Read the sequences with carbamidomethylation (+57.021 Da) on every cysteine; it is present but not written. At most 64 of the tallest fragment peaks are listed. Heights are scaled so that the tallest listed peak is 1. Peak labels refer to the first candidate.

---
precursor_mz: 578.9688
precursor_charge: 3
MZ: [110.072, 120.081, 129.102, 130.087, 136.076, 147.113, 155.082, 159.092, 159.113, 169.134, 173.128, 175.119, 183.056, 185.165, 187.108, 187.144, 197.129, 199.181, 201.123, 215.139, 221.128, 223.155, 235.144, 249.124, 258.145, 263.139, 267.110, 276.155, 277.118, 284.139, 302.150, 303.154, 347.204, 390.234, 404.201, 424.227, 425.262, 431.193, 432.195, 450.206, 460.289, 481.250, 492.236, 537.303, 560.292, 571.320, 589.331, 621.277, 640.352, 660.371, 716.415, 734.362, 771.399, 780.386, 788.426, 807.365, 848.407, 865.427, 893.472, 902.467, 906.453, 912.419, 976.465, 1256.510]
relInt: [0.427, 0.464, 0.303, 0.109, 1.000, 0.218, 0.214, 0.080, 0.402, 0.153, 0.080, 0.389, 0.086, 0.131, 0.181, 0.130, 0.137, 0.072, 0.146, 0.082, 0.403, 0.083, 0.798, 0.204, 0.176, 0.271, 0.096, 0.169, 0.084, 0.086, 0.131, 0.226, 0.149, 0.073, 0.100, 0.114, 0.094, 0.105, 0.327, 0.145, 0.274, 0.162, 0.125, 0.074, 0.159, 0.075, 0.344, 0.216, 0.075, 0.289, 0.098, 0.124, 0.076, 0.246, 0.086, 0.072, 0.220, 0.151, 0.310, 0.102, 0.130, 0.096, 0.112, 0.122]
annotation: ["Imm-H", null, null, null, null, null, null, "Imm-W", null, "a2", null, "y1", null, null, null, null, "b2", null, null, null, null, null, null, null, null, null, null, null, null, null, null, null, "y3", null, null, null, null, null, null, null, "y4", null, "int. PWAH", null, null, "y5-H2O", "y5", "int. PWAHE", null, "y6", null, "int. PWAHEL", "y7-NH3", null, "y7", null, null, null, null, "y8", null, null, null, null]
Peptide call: VPWAHELNQAELTAR 0.99
Modified residues: none
Chemical formula: C77H119N23O23
Backbone bonds with an ion: 8 of 14
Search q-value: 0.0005
Precursor neutral mass: 1733.885 Da
Order taken from the database: V1-P2, W3-L7, T13-A14

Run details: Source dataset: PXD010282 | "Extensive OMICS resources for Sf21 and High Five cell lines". The study covers Spodoptera frugiperda and Trichoplusia ni. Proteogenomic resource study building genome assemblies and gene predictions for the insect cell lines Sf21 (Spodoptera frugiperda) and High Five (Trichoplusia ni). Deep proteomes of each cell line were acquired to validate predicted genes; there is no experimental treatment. Sample conditions: strain: Sf21; material: cells; extract: tryptic peptides, high pH reversed-phase prefractionated; method: MaxQuant Andromeda peak list, HCD FTMS. Digestion: trypsin. Fragment peaks have been charge-reduced to 1+ wherever their charge could be determined.